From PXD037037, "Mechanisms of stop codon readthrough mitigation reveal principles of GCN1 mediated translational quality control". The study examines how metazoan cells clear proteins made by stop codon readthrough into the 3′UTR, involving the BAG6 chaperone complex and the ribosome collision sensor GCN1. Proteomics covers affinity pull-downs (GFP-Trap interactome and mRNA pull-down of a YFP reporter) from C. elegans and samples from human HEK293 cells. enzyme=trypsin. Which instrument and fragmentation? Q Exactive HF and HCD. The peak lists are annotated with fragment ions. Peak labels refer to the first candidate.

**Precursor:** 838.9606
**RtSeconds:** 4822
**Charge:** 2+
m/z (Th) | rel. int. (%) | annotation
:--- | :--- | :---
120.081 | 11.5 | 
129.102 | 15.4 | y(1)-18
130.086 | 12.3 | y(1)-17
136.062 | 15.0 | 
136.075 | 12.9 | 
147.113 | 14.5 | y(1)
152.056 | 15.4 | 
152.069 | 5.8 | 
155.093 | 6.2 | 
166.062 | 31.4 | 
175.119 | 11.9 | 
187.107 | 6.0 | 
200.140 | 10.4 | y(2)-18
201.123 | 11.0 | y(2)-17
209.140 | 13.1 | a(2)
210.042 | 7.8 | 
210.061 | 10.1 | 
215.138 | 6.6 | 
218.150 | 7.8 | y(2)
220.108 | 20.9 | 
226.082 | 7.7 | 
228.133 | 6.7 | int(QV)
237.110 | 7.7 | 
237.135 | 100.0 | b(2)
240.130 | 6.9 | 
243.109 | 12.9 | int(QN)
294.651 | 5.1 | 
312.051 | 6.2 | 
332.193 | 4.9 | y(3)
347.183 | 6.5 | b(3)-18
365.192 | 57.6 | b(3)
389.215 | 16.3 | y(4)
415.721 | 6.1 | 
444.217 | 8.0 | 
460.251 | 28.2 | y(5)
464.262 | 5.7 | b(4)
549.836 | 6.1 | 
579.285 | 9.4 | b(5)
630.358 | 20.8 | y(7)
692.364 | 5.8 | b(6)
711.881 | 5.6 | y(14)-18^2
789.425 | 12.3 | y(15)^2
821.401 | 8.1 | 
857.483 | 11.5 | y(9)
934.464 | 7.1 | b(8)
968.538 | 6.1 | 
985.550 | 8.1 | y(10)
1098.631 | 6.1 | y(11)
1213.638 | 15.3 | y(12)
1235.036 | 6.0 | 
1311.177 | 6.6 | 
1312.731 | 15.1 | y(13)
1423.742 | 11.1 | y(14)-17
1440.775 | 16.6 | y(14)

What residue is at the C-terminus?
Lysine (K).

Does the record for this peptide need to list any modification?
None to report.

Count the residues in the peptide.
The peptide has 16 residues.

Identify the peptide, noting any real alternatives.
VHQVDIQNIGIAGNAK
ID confidence: 0.99
Lower-ranked matches: none in contention

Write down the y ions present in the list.
y1, y2, y3, y4, y5, y7, y9, y10, y11, y12, y13, y14 and y15.

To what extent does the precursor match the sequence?
m/z (calc) = 838.9576; error = +3.6 ppm.

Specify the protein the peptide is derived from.
WD_REPEATS_REGION domain-containing protein (CELE_F46C5.9, G5EFD7, Caenorhabditis elegans), residues 190 to 205.

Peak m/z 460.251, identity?
m/z 460.251, ion y(5), the last 5 residues (AGNAK), charge 1+.